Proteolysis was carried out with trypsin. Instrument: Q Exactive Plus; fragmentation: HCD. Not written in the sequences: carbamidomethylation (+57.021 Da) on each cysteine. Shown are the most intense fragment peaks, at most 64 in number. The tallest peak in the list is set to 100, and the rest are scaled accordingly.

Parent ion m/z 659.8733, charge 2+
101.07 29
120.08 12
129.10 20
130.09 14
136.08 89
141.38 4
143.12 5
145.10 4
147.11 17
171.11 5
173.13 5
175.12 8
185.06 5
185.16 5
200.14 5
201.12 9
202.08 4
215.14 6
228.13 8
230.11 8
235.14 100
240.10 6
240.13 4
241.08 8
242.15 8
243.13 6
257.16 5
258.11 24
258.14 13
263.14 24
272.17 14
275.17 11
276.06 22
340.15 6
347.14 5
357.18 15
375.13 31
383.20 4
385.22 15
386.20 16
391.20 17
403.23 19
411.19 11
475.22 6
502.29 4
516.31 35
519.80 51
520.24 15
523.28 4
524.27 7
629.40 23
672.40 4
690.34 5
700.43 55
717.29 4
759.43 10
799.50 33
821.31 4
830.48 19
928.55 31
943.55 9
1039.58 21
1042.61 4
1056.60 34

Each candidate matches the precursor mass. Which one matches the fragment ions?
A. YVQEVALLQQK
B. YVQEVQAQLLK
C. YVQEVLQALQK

The answer is YVQEVALLQQK, option A.

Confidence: 0.99
Explained peaks: {"y1 +K": 147.11, "y2 +Q": 275.17, "y3 +Q": 403.23, "y4 +L": 516.31, "y5 +L": 629.40, "y6 +A": 700.43, "y7 +V": 799.50, "y8 +E": 928.55, "y9 +Q": 1056.60, "b2 +YV": 263.14, "b3 +Q": 391.20, "b4 +E": 520.24, "b6 +VA": 690.34, "y1-H2O": 129.10, "y1-NH3": 130.09, "y2-H2O": 257.16, "y2-NH3": 258.14, "y3-H2O": 385.22, "y3-NH3": 386.20, "y9-NH3": 1039.58, "y9-H2O^2": 519.80, "a2": 235.14, "internal VA-CO": 143.12, "internal VA": 171.11, "internal VQ-CO": 200.14, "internal VQ": 228.13, "internal QE-CO": 230.11, "internal QE-H2O": 240.10, "internal LQ": 242.15, "internal QE": 258.11, "internal VQE": 357.18, "imm. Q": 101.07, "imm. Y": 136.08}